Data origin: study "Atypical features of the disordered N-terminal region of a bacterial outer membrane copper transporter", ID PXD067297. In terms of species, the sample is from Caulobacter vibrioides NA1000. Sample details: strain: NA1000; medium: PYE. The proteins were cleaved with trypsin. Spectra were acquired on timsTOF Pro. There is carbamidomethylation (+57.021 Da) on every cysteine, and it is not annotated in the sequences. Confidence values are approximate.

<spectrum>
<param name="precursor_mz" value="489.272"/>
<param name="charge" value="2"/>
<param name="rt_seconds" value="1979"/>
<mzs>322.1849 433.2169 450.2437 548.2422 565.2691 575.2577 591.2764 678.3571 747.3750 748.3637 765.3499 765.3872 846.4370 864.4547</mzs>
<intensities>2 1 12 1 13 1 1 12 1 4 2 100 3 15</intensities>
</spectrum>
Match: IVSLDQFR
Confidence: 0.99
Modified residues: none; Formula: C44H72N12O13; Bond coverage: 6 of 7; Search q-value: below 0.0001; From protein: Adapter for ClpXP proteolysis of tmRNA-tagged proteins SspB (sspB, A0A0H3C8F2); Protein's organism: Caulobacter vibrioides; Precursor neutral mass: 976.529 Da; Order taken from the database: F7-R8
What each peak is:
322.18  y2
450.24  y3
565.27  y4
678.36  y5
765.39  y6
864.45  y7
433.22  y3-17
548.24  y4-17
747.38  y6-18
748.36  y6-17
846.44  y7-18